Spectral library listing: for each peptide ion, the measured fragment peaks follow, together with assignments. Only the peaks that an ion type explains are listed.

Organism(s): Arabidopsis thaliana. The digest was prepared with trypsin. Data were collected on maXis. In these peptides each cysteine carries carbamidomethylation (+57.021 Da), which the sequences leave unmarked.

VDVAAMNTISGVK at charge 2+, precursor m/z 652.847
215.10;43.9 b2,
242.15;14.2 internal VAA,
286.14;28.6 internal DVA,
314.17;39.9 b3,
357.17;29.6 internal DVAA,
373.20;14.6 y4-NH3,
390.24;21.5 y4,
428.25;14.5 a5,
438.24;18.2 b5-H2O,
456.25;16.3 b5,
503.32;14.2 y5,
700.40;13.3 y7-H2O,
701.39;20.1 y7-NH3,
718.41;59.7 y7,
849.45;67.2 y8,
920.49;94.0 y9,
991.52;100.0 y10,
1205.62;16.8 y12
Conf.: 99%

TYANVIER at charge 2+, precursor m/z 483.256
237.12;28.0 a2,
265.12;24.8 b2,
287.14;13.6 y2-NH3,
304.16;12.0 y2,
400.22;12.0 y3-NH3,
417.24;36.4 y3,
424.22;22.5 y7-NH3²⁺,
613.33;15.3 y5-NH3,
630.36;27.6 y5,
701.39;100.0 y6
Conf.: 90%

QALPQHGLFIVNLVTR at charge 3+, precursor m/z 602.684
329.18;56.0 b6-H2O²⁺,
357.68;60.8 b7-H2O²⁺,
375.23;14.0 y3,
414.23;15.1 b8-H2O²⁺,
428.25;23.9 internal NLVT,
487.77;62.3 b9-H2O²⁺,
488.32;25.1 y4,
520.28;13.1 b5-H2O,
634.88;19.3 y11²⁺,
680.35;12.8 internal PQHGLF,
701.43;100.0 y6,
714.36;27.7 b7-H2O,
747.43;44.8 y13²⁺,
803.97;33.1 y14²⁺,
814.52;56.5 y7,
828.44;66.3 b8-NH3,
839.49;12.6 y15²⁺,
961.58;30.7 y8,
974.53;16.8 b9-H2O,
975.50;18.8 b9-NH3,
992.54;20.1 b9,
1131.68;38.1 y10,
1268.74;18.9 y11
Conf.: 99%

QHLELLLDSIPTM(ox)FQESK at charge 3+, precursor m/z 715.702
243.13;2.8 internal LE,
298.14;5.6 internal LDS-H2O,
316.15;3.3 internal LDS,
424.26;4.2 b7²⁺,
460.23;2.6 y8-CH4SO²⁺,
481.77;4.1 b8²⁺,
492.23;57.9 y8²⁺,
516.28;13.9 b9-H2O²⁺,
525.29;8.7 b9²⁺,
604.31;4.3 b5-NH3,
621.27;3.6 internal PTM(ox)FQ,
621.34;11.4 b5,
627.33;6.6 y16³⁺,
638.31;4.3 y5,
717.39;13.3 b6-NH3,
734.42;27.6 b6,
767.33;6.7 y6-H2O,
785.36;4.0 y6,
847.51;11.2 b7,
886.40;6.8 y7,
891.97;4.8 b15²⁺,
919.45;19.1 y8-CH4SO,
940.49;2.9 y16²⁺,
962.53;9.8 b8,
965.44;5.3 y8-H2O,
983.45;100.0 y8,
1031.55;28.9 b9-H2O,
1049.56;15.2 b9,
1144.63;3.2 b10-H2O,
1162.65;4.1 b10
Conf.: 99%